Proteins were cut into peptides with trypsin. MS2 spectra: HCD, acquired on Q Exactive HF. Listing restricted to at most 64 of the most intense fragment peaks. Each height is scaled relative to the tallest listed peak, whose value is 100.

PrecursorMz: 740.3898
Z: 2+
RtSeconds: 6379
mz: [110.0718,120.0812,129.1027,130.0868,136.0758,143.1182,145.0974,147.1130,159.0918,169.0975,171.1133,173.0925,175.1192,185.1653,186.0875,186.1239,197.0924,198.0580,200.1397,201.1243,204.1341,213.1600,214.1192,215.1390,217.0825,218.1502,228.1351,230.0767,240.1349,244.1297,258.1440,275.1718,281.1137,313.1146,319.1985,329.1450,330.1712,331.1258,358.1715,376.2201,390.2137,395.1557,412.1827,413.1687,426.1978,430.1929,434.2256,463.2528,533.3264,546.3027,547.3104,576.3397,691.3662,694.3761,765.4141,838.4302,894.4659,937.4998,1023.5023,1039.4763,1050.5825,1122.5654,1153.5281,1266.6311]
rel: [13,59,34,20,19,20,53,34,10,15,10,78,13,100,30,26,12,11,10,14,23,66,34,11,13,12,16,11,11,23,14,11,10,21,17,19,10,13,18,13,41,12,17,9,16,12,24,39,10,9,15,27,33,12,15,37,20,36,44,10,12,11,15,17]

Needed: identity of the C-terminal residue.
K = lysine.

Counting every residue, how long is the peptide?
The peptide has 13 residues.

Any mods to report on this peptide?
Yes, the peptide carries deamidation on N8.

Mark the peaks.
- 147.11: y1+ +K
- 275.17: y2+ +Q
- 376.22: y3+ +T
- 463.25: y4+ +S
- 576.34: y5+ +I
- 691.37: y6+ +N[+0.9840]
- 838.43: y7+ +F
- 937.50: y8+ +V
- 1050.58: y9+ +I
- 214.12: b2+ +VN
- 329.15: b3+ +D
- 430.19: b4+ +T
- 129.10: y1-H2O+
- 130.09: y1-NH3+
- 258.14: y2-NH3+
- 197.09: b2-NH3+
- 412.18: b4-H2O+
- 413.17: b4-NH3+
- 186.12: a2+
- 313.11: int NDT-H2O
- 331.13: int NDT
- 120.08: imm F

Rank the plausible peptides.
1) VNDTIVFN[+0.9840]ISTQK 99%

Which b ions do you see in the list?
b2, b3 and b4.

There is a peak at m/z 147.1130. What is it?
Assignment for m/z 147.1130: y1+, i.e. the last residue (K), charge 1+.